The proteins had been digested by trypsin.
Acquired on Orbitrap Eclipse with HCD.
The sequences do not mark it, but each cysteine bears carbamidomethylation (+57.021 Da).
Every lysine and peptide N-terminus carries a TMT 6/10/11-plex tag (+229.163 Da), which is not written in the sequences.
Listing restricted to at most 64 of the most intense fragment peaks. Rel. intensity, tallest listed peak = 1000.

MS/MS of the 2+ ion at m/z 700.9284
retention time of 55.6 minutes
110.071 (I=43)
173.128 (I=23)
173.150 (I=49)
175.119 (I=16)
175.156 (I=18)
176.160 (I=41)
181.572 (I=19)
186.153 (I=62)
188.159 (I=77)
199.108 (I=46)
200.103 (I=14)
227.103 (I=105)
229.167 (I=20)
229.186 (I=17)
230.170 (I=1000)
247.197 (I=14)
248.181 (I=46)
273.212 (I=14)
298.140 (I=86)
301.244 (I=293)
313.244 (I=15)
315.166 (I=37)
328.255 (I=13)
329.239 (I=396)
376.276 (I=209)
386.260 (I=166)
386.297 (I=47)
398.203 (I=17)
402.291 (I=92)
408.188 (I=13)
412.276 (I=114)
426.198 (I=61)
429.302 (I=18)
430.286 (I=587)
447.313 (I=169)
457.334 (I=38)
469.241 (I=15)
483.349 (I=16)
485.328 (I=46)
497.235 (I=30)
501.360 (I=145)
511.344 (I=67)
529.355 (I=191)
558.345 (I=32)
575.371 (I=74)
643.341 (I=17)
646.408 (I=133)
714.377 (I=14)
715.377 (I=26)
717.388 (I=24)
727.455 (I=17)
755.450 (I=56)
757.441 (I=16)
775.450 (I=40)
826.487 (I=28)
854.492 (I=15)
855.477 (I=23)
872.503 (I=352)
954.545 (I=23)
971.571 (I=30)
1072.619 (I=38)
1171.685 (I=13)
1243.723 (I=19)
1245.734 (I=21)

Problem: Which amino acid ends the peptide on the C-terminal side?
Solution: K, that is, lysine.

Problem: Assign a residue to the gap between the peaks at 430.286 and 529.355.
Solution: Gap of 99.069 observed, consistent with residue mass 99.068 for valine (V).

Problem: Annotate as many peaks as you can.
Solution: {"376.276": "y1", "447.313": "y2", "575.371": "y3", "646.408": "y4", "775.450": "y5", "872.503": "y6", "971.571": "y7", "1072.619": "y8", "329.239": "b1", "430.286": "b2", "529.355": "b3", "755.450": "b5", "826.487": "b6", "954.545": "b7", "429.302": "y2-H2O", "558.345": "y3-NH3", "757.441": "y5-H2O", "854.492": "y6-H2O", "855.477": "y6-NH3", "412.276": "b2-H2O", "511.344": "b3-H2O", "301.244": "a1", "402.291": "a2", "501.360": "a3", "727.455": "a5", "199.108": "int PE-CO", "200.103": "int AQ", "227.103": "int PE", "298.140": "int PEA", "426.198": "int PEAQ", "497.235": "int PEAQA", "230.170": "cleaved tag"}

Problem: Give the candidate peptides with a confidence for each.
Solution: VTVPEAQAK
Probability correct: 0.99
Next best: nothing close

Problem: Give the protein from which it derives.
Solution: Sodium/potassium/calcium exchanger 2 (Slc24a2, Q8BUN9), residues 303 to 311.

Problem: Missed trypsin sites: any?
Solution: Missed cleavages: none.

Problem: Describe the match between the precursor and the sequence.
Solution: Since the calculated m/z is 700.9293, the error works out to -1.3 ppm.

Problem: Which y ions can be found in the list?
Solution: y1, y2, y3, y4, y5, y6, y7 and y8.